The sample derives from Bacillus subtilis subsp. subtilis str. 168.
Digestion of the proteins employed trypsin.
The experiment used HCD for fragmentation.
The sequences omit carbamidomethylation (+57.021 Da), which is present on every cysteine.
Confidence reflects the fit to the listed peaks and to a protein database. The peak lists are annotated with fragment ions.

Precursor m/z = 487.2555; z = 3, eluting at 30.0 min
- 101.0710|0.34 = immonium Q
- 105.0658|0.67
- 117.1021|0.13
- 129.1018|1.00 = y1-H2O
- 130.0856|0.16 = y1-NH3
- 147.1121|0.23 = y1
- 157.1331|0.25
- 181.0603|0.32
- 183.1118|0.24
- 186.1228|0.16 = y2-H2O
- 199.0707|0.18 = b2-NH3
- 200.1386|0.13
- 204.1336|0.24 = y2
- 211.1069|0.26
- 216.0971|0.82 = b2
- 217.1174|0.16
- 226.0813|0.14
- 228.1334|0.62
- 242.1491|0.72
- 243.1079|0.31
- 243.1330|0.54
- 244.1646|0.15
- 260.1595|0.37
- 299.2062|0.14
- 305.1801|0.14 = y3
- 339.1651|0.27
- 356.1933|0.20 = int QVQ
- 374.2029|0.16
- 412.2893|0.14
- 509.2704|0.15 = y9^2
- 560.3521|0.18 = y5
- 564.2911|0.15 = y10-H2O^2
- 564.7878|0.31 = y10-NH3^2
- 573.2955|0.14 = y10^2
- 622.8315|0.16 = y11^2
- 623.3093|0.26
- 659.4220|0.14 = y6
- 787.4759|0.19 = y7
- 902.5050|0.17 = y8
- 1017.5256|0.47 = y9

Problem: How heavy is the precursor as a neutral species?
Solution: The neutral mass is 1458.745 Da, from (m/z − 1.00728) × 3.

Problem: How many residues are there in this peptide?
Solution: Length: 13 residues.

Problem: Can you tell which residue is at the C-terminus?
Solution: K = lysine.

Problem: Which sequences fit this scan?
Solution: SQVQDDQVRVTGK (firm, 99%)

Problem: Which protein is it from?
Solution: Nucleotide-binding protein BSU11020 (yitK, O06746), residues 124 to 136.

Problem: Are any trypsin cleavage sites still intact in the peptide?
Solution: 1 missed, following R9.